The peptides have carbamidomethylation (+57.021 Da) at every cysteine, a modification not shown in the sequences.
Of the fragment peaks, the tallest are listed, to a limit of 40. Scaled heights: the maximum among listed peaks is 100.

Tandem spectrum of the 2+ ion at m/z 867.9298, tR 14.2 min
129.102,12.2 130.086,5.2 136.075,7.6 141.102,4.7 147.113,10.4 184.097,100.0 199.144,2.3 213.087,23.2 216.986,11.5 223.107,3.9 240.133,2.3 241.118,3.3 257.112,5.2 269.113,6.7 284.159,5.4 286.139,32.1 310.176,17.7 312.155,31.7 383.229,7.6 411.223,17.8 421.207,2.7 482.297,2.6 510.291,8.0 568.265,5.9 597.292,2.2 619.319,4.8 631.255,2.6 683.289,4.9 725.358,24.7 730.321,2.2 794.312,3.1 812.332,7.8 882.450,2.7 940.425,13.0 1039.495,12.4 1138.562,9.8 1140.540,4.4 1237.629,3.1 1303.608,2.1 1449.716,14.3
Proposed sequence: GK[Succinyl]PDVVVKEDEEYK (90%)
Modified residues: succinylation on K2; Chemical formula: C76H119N17O29; Calculated monoisotopic mass: 1733.8360 Da; Error: +5.2 ppm; Intensity explained: 64%; Source protein: Acetyl-CoA acetyltransferase, mitochondrial (Acat1, Q8QZT1); Location: 241-254; Protein's organism: Mus musculus; Precursor neutral mass: 1733.845 Da
Annotation: y1-H2O 129.102, y1-NH3 130.086, Y immonium 136.075, y1 147.113, int. VV 199.144, int. PD 213.087, b2-NH3 269.113, b2 286.139, y2 310.176, int. PDV 312.155, int. PDVV 411.223, y3-H2O 421.207, int. PDVVV 510.291, y4 568.265, b5 597.292, y10^2+ 619.319, y5 683.289, y12^2+ 725.358, y6-H2O 794.312, y6 812.332, y7 940.425, y8 1039.495, y9 1138.562, y10 1237.629, y12 1449.716

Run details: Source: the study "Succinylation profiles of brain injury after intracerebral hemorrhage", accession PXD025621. The sample comes from Mus musculus. Brain tissue lysed in urea buffer with nicotinamide and trichostatin A, trypsin-digested, succinyllysine peptides enriched with antibody beads, C18 ZipTip desalting; EASY-nLC 1200 reverse-phase gradient, Q Exactive HF(-X) data-dependent HCD, label-free quantification. Sample details: strain: C57BL/6; material: brain tissue; treatment: sham (saline injection); time: 3 days after surgery; extract: succinyllysine-enriched peptides. Cleavage enzyme: trypsin. The peptide ions were fragmented by HCD; the mass spectrometer was Q Exactive HF.